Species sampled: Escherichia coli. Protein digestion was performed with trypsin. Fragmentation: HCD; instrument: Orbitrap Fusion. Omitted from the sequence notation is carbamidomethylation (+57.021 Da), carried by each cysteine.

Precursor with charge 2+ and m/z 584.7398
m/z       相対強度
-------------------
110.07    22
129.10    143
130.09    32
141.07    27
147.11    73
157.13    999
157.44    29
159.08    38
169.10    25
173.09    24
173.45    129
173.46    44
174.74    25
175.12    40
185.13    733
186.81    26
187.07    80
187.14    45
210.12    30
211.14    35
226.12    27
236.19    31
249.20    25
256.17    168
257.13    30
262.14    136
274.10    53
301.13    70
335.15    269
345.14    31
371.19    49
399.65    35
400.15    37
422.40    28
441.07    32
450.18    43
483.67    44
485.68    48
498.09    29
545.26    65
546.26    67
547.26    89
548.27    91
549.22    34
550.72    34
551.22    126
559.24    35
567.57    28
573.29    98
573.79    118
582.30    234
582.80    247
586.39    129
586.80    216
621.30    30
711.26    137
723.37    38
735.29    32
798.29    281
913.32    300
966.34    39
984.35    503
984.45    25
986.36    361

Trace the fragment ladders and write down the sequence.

A precursor at m/z 584.7398 with charge 2+ means a neutral mass of 1167.465 Da.

y series, read from the C-terminus, beginning at water plus a proton (19.018):
y1 175.12: +156.10 = R
y2 335.15: +160.03 = C(+57.02)
y3 450.18: +115.03 = D
y4 551.22: +101.04 = T
y5 711.26: +160.04 = C(+57.02)
y6 798.29: +87.03 = S
y7 913.32: +115.03 = D
y8 984.35: +71.03 = A
Whole peptide (MH+) minus the last y ion: 184.12 = a mass that would fit A + L/I

Starting from a proton (1.007), the b series reads from the N-terminus:
b2 185.13: +184.12 = a mass that would fit A + L/I
b3 256.17: +71.04 = A
b4 371.19: +115.02 = D

Result: <gap 184.12>ADSCTDCR, incomplete where a mass is shown.

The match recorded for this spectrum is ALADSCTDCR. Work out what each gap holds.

184.12 = AL (calculated 184.121)
Total: 1167.465 Da calculated, 1167.465 Da from the precursor.

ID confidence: very strong, 99%
Peak identities: 157.13 a2; 185.13 b2; 984.35 y8; 913.32 y7; 798.29 y6; 335.15 y2; 256.17 b3; 711.26 y5; 551.22 y4; 187.07 internal-AD; 274.10 internal-ADS; 371.19 b4; 483.67 y8-H2O²⁺; 450.18 y3; 175.12 y1; 966.34 y8-H2O; 159.08 internal-AD-CO; 399.65 y6²⁺; 549.22 y9²⁺